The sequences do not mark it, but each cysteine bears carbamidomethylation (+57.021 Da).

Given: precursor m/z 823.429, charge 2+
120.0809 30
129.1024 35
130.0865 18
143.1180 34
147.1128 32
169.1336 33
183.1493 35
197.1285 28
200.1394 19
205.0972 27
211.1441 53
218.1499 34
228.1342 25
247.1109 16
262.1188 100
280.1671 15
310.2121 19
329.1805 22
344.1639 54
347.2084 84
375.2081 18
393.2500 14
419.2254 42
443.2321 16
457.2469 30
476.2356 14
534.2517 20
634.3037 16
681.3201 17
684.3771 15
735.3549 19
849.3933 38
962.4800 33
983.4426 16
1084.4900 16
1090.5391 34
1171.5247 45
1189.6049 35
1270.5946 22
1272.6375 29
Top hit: LPVM[Oxidation]VQINTSAEEAK (high)
Elemental formula: C70H120N18O25S | Backbone bonds with an ion: 11 of 14 | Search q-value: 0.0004 | Neutral mass: 1644.843 Da | Residues whose order the peaks leave open: L1-P2, S10-A11
Peak assignments: {"129.1024": "y1-H2O+", "130.0865": "y1-NH3+", "147.1128": "y1+", "183.1493": "a2+", "200.1394": "y2-H2O+", "211.1441": "b2+", "218.1499": "y2+", "310.2121": "b3+", "329.1805": "y3-H2O+", "344.1639": "int. PVM[Oxidation]", "393.2500": "b4-CH4SO+", "443.2321": "int. PVM[Oxidation]V", "457.2469": "b4+", "476.2356": "y4+", "634.3037": "y6+", "684.3771": "b6+", "735.3549": "y7+", "849.3933": "y8+", "962.4800": "y9+", "1090.5391": "y10+", "1189.6049": "y11+", "1272.6375": "y12-CH4SO+"}

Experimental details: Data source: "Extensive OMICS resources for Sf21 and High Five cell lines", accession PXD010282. Species in the dataset: Spodoptera frugiperda and Trichoplusia ni. The sample: strain: Sf21; material: cells; extract: tryptic peptides, high pH reversed-phase prefractionated; method: MaxQuant Andromeda peak list, HCD FTMS. The enzyme used for digestion was trypsin. These are deconvoluted peaks, so an ion of higher charge, the precursor included, can appear at its 1+ m/z.